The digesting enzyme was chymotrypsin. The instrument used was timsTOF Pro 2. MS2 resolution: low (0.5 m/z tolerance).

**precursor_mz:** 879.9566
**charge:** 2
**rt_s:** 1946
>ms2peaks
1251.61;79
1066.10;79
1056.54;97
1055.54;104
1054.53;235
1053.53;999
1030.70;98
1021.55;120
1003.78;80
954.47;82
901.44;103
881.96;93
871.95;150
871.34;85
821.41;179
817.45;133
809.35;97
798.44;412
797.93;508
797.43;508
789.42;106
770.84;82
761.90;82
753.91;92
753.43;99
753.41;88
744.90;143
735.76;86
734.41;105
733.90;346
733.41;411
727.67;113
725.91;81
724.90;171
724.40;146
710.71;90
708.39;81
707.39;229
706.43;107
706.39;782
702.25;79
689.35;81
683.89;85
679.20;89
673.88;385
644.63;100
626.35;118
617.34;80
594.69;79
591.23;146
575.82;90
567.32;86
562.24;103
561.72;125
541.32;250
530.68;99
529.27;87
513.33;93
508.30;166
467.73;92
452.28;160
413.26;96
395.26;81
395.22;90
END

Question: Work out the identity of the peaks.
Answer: y4 395.22, y5 508.30, b12-H2O^2 617.34, y13^2 702.25, y7 706.39, b14^2 733.41, b16^2 797.43, b8-H2O 821.41, b9 954.47, b10 1053.53, b10 iso1 1054.53, b12 1251.61

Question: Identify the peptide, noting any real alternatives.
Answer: NGANVRQVDVPTLTGAF (99%)

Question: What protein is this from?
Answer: ATP synthase F(1) complex subunit delta, mitochondrial (ATP5F1D, P30049), residues 51 to 67.

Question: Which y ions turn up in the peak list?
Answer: y4, y5, y7 and y13.

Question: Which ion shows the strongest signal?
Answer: Peak at m/z 1053.53, assigned b10: the first 10 residues (NGANVRQVDV), charge 1+.

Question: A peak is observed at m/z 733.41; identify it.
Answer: m/z 733.41: b14^2, the first 14 residues (NGANVRQVDVPTLT), charge 2+.